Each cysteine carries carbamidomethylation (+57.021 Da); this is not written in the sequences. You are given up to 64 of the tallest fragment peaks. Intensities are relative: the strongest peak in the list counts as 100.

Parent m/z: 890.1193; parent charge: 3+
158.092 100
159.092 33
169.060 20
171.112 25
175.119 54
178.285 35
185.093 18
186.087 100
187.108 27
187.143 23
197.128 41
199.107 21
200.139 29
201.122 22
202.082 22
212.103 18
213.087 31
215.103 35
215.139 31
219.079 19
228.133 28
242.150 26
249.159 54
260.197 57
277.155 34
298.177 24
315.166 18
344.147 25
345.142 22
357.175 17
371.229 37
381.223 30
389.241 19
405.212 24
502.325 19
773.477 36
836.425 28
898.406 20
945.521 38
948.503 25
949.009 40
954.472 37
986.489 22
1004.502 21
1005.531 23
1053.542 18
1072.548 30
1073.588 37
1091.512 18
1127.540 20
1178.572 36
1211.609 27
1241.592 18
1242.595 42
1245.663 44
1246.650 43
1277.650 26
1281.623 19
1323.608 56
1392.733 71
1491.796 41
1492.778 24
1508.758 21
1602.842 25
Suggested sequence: unassigned

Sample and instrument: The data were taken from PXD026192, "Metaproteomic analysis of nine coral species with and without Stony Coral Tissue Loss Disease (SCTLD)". Sample conditions: organism: Meandrina meandrites; material: coral nubbin (tissue with skeleton). Enzyme: trypsin. Acquisition instrument: Orbitrap Fusion Lumos.